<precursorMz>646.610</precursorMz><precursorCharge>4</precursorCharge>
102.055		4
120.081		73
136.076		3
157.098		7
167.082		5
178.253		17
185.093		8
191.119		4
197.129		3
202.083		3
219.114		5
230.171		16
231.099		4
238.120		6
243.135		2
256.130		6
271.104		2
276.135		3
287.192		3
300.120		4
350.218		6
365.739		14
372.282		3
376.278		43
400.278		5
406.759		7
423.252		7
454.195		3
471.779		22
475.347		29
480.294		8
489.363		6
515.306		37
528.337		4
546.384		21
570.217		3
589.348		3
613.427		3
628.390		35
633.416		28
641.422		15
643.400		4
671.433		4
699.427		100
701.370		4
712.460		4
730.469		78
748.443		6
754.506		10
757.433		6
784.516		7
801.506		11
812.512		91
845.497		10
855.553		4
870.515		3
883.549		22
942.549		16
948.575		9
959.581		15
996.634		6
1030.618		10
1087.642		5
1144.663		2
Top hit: (+229.16)-GIDIALFAGGSSSTEFAPSAVK(+229.16), confident
PTMs: a TMT 6/10/11-plex tag on the N-terminus and a TMT 6/10/11-plex tag on K22
Formula: C111[13C]8H189N25[15N]2O36
Monoisotopic mass: 2582.3998 Da
Explained intensity: 77%
Backbone bonds with an ion: 17 of 21
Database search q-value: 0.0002
Taxon: Desulfitobacterium hafniense
Neutral mass: 2582.411 Da
Fragment assignments: [(699.427, "b5"), (812.512, "b6"), (730.469, "y5"), (120.081, "imm(F)"), (376.278, "y1"), (515.306, "b3"), (628.390, "b4"), (475.347, "y2"), (633.416, "y4"), (546.384, "y3"), (230.171, "cleaved tag"), (959.581, "b7"), (365.739, "y5^2"), (801.506, "y6"), (1030.618, "b8"), (948.575, "y7"), (185.093, "internal PS"), (157.098, "internal PS-28"), (784.516, "a6"), (256.130, "internal APS"), (238.120, "internal APS-18"), (167.082, "internal PS-18"), (219.114, "internal FA"), (400.278, "b2"), (1087.642, "b9"), (231.099, "internal TE"), (671.433, "a5"), (712.460, "y5-18"), (191.119, "internal FA-28"), (102.055, "imm(E)"), (202.083, "internal GGS"), (276.135, "internal FAG"), (287.192, "b1"), (372.282, "a2"), (1144.663, "b10")]

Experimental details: Sample origin: Desulfitobacterium hafniense DCB-2. Recorded for this sample: strain: DCB-2; material: cells; extract: OFF-Gel peptide fraction; fraction: 02. Cleaved with trypsin. Instrument: Orbitrap Fusion Lumos (fragmentation by HCD).